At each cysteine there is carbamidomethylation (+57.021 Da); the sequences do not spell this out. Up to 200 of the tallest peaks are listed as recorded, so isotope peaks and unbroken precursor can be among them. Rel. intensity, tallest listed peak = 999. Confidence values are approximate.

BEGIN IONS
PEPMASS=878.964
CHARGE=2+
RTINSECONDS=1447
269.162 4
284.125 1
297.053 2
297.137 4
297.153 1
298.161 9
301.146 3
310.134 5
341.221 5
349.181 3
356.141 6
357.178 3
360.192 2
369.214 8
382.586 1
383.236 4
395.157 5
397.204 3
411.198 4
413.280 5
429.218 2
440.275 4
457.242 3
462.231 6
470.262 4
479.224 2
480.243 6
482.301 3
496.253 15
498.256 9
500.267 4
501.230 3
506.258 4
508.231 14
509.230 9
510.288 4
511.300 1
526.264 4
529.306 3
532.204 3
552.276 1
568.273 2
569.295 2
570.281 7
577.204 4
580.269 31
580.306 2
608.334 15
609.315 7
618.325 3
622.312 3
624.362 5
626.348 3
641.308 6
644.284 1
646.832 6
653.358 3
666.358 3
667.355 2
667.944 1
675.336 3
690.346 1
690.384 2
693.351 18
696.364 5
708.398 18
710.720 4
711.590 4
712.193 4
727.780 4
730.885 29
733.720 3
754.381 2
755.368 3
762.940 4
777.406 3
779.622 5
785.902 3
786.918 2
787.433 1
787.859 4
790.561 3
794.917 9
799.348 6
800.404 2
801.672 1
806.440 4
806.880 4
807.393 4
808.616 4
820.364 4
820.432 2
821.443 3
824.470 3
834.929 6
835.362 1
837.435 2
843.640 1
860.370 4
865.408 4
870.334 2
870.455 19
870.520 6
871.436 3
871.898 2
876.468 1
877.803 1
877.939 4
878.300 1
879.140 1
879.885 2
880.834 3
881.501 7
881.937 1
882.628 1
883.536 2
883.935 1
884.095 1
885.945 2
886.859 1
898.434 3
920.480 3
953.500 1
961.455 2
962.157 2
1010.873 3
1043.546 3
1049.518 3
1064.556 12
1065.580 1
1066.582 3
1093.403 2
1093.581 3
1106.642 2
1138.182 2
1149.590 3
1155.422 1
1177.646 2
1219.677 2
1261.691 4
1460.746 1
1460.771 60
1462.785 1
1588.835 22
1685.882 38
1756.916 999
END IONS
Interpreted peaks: a3 = 269.162 | int PDA = 284.125 | b3 = 297.153 | y3 = 349.181 | int PDAI = 397.204 | y4-NH3 = 479.224 | y4 = 496.253 | int PQPDA = 509.230 | int PDAII = 510.288 | a6 = 552.276 | b6 = 580.269 | int PQPDAI = 622.312 | b7-H2O = 675.336 | y6-H2O = 690.384 | b7 = 693.351 | y6 = 708.398 | y13++ = 730.885 | y14-H2O++ = 785.902 | y14++ = 794.917 | b8 = 806.440 | y15-NH3++ = 834.929 | y7 = 837.435 | precursor-NH3++ = 870.455 | b9 = 920.480 | b10 = 1049.518 | y9 = 1064.556 | y10 = 1177.646 | b12 = 1261.691 | y13 = 1460.771 | y14 = 1588.835 | y15 = 1685.882 | precursor = 1756.916
Best candidate: APQPDAIINEVIFSSR
Match probability: 90%
Runners-up: n/a
Mods: none
Chemical formula: C78H125N21O25
Intensity explained: 78%
Backbone bonds with an ion: 10 of 15
Protein match: Hyalurononglucosaminidase (Amuc_0052, B2ULA9)
Location: 937-952
Precursor neutral mass: 1755.913 Da

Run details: Sample organism: Akkermansia muciniphila ATCC BAA-835. The sample: strain: ATCC BAA-835; treatment: monoculture; medium: BHI base medium; material: cell pellet; time: 24 h. Protein digestion was performed with trypsin. Acquisition instrument: timsTOF Pro.